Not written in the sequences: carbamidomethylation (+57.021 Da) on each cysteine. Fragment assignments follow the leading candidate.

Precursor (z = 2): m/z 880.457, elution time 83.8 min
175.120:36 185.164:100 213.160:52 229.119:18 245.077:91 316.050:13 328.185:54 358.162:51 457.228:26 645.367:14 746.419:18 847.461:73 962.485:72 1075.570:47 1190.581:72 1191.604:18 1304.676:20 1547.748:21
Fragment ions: 185.16: a2, 245.08: internal DE, 847.46: y8, 962.49: y9, 328.19: b3, 213.16: b2, 358.16: internal IDE, 1075.57: y10, 175.12: y1, 457.23: b4, 1547.75: y14, 229.12: internal ID, 746.42: y7, 645.37: y6
Proposed peptides:
#1 VIDELDLDTTSAQLAR	0.99
Chemical formula: C74H126N20O29; Explained intensity: 84%; Backbone bonds with an ion: 9 of 15; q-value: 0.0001; Measured neutral mass: 1758.899 Da; Residues whose order the peaks leave open: V1-I2, L5-D6, S11-A15

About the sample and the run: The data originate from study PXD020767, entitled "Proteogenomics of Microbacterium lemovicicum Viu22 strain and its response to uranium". Source organism: Microbacterium sp. LEw-1055. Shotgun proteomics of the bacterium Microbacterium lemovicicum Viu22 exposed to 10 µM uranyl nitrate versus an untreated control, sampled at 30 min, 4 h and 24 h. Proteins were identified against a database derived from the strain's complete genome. Sample details: strain: Viu22. Enzyme: trypsin. The mass spectrometer used for acquisition was Q Exactive HF.